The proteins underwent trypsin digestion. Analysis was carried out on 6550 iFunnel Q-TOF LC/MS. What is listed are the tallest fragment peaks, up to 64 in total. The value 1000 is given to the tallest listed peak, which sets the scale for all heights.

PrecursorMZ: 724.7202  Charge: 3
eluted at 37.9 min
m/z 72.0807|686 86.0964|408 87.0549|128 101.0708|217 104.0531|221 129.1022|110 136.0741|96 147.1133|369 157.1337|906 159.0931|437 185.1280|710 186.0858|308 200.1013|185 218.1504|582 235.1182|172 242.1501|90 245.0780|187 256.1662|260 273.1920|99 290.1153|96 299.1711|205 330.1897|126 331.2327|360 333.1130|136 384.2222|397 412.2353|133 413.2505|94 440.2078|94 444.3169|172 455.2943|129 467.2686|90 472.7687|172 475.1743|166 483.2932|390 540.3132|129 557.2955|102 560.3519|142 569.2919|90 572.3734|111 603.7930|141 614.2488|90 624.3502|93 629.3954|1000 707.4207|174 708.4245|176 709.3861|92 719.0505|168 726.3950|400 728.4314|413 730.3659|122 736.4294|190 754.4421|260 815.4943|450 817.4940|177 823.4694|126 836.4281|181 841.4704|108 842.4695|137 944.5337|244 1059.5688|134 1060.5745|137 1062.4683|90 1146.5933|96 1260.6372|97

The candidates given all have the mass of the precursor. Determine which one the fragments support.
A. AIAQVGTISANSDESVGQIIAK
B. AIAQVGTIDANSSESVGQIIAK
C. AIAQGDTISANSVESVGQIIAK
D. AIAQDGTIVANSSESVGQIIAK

Answer: A (AIAQVGTISANSDESVGQIIAK). Match counts for b and y ions: 19 for A, 15 for B, 12 for C and 12 for D.

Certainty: confident
Peak annotations:
147.1133: y1
218.1504: y2
331.2327: y3
444.3169: y4
572.3734: y5
629.3954: y6
815.4943: y8
944.5337: y9
472.7687: y9(2+)
1059.5688: y10
1146.5933: y11
1260.6372: y12
185.1280: b2
256.1662: b3
384.2222: b4
483.2932: b5
540.3132: b6
754.4421: b8
841.4704: b9
129.1022: y1-H2O
836.4281: y17-H2O(2+)
736.4294: b8-H2O
823.4694: b9-H2O
157.1337: a2
455.2943: a5
719.0505: parent-NH3(3+)
186.0858: AN internal
200.1013: AQ internal
242.1501: QI internal
245.0780: DE internal
299.1711: AQV internal
72.0807: imm. V
86.0964: imm. L/I
87.0549: imm. N
101.0708: imm. Q
1060.5745: y10 isotope